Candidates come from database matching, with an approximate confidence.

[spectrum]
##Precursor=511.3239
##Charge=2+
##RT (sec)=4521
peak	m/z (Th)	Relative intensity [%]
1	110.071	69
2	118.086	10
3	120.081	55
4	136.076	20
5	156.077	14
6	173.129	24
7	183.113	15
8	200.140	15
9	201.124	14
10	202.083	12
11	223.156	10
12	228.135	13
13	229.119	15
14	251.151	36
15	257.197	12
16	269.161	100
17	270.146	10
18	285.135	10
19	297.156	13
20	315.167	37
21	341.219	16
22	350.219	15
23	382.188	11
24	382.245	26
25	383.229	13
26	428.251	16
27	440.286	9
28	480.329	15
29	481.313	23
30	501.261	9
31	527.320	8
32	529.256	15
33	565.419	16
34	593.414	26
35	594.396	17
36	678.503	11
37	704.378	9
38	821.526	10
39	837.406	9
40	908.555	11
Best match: ISNLIVLHL
Estimated probability: 80%
Lower-ranked matches: ISNLLVLHL - 15%
Neutral mass: 1020.633 Da
Marked peaks, assuming the first: {"y2": 269.161, "y3": 382.245, "y4": 481.313, "y5": 594.396, "y7": 821.526, "y8": 908.555, "b2": 201.124, "b3": 315.167, "b4": 428.251, "y2-H2O": 251.151, "b2-H2O": 183.113, "b3-H2O": 297.156, "a2": 173.129, "NL-CO internal": 200.140, "SN internal": 202.083, "NL internal": 228.135, "NLI internal": 341.219, "VLH internal": 350.219, "NLIV internal": 440.286, "Imm-H": 110.071}

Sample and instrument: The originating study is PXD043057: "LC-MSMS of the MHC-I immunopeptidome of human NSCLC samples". Sample: Homo sapiens. Recorded for this sample: material: lung tumor tissue; clinical group: non-small cell lung carcinoma; extract: MHC class I immunoprecipitation (W6/32), eluted peptides. There was no protease digestion in this experiment. Instrument: orbitrap.